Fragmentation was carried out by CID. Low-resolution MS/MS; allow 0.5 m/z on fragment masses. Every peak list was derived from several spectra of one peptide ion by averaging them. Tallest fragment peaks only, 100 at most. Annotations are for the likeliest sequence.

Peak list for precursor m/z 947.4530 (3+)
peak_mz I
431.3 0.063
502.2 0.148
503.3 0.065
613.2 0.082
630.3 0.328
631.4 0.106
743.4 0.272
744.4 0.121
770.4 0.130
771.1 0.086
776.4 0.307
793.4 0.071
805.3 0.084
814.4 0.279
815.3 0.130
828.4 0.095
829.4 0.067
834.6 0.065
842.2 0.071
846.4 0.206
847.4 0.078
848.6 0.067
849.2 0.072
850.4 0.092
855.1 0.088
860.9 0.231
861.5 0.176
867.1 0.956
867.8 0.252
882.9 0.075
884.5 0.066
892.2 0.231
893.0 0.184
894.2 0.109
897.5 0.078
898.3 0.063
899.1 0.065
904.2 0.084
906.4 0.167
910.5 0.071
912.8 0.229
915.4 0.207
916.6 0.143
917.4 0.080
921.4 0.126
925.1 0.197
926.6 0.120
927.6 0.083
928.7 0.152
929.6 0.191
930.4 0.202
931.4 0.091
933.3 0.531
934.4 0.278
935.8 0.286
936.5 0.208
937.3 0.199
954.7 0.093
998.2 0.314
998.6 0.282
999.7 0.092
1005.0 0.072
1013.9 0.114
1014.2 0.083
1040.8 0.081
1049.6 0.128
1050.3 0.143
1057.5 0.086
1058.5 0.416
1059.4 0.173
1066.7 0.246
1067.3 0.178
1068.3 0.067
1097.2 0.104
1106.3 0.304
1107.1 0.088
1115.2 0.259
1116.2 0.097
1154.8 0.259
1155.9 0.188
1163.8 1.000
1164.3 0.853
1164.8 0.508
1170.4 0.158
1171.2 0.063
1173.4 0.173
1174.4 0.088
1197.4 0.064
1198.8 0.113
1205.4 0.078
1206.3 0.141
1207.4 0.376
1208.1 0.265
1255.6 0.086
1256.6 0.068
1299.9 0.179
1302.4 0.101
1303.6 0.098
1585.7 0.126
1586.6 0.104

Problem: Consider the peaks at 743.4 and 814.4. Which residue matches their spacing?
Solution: The match is alanine (A): gap 71.0, residue mass 71.0.

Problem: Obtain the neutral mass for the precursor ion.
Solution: Result 2839.337 Da; calc: (m/z − 1.00728) × 3.

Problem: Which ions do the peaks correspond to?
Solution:
| m/z | ion |
|---|---|
| 431.3 | y3 |
| 502.2 | y4 |
| 630.3 | y5 |
| 743.4 | y6 |
| 814.4 | y7 |
| 1058.5 | y9 |
| 1173.4 | y10 |
| 1585.7 | y14 |
| 793.4 | y14++ |
| 906.4 | y16++ |
| 954.7 | y17++ |
| 998.2 | y18++ |
| 1066.7 | y19++ |
| 1115.2 | y20++ |
| 1163.8 | y21++ |
| 776.4 | y21+++ |
| 1207.4 | y22++ |
| 1299.9 | y24++ |
| 867.1 | y24+++ |
| 846.4 | b8 |
| 933.3 | b9 |
| 1255.6 | b12 |
| 834.6 | b16++ |
| 892.2 | b17++ |
| 1013.9 | b19++ |
| 1049.6 | b20++ |
| 1106.3 | b21++ |
| 1205.4 | b23++ |
| 828.4 | b8-H2O |
| 915.4 | b9-H2O |
| 882.9 | b17-H2O++ |
| 1005.0 | b19-H2O++ |
| 503.3 | y4 iso1 |
| 631.4 | y5 iso1 |
| 744.4 | y6 iso1 |
| 815.3 | y7 iso1 |
| 847.4 | b8 iso1 |
| 916.6 | b9-H2O iso1 |
| 934.4 | b9 iso1 |
| 1059.4 | y9 iso1 |
| 1174.4 | y10 iso1 |
| 1256.6 | b12 iso1 |
| 1586.6 | y14 iso1 |

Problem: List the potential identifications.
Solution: LEGQSPPHSPPKGPEEDDEAIQAQQR
P(correct): 0.99

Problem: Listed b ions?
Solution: b8, b9, b12, b16, b17, b19, b20, b21 and b23.

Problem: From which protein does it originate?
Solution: Evolutionarily conserved signaling intermediate in Toll pathway, mitochondrial (Ecsit, Q5XIC2), residues 405 to 430.

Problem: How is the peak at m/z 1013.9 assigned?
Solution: m/z: 1013.9 | Ion: b19++ | Description: the first 19 residues (LEGQSPPHSPPKGPEEDDE), charge 2+